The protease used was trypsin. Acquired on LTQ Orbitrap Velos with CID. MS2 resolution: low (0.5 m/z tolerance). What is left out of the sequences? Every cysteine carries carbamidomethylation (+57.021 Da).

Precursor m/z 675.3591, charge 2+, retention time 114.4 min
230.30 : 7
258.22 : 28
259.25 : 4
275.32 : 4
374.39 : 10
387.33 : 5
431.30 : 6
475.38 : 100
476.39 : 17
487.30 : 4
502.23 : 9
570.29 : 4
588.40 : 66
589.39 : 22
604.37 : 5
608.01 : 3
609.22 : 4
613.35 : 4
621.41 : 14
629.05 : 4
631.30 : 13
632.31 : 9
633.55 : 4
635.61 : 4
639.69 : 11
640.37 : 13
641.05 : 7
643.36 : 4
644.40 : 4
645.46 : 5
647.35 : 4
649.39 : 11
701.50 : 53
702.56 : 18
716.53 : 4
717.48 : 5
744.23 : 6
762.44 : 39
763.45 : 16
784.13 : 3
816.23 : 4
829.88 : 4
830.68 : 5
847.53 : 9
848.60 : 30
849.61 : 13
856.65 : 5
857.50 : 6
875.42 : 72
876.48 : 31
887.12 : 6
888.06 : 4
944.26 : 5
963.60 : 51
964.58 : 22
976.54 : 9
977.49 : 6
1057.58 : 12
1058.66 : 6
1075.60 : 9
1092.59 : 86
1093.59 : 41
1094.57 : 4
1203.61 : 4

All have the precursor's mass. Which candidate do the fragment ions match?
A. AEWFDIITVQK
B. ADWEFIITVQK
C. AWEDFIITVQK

C. Ion types: b and y; matched: 15 for A, 15 for B and 18 for C.

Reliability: very strong
Assignments: 275.32 (y2) | 374.39 (y3) | 475.38 (y4) | 588.40 (y5) | 701.50 (y6) | 848.60 (y7) | 963.60 (y8) | 1092.59 (y9) | 258.22 (b2) | 387.33 (b3) | 502.23 (b4) | 649.39 (b5) | 762.44 (b6) | 875.42 (b7) | 976.54 (b8) | 1075.60 (b9) | 1203.61 (b10) | 830.68 (y7-H2O) | 631.30 (b5-H2O) | 857.50 (b7-H2O) | 1057.58 (b9-H2O) | 230.30 (a2) | 847.53 (a7) | 476.39 (y4 M+1) | 589.39 (y5 M+1) | 702.56 (y6 M+1) | 763.45 (b6 M+1) | 849.61 (y7 M+1) | 876.48 (b7 M+1) | 964.58 (y8 M+1) | 977.49 (b8 M+1) | 1058.66 (b9-H2O M+1) | 1093.59 (y9 M+1)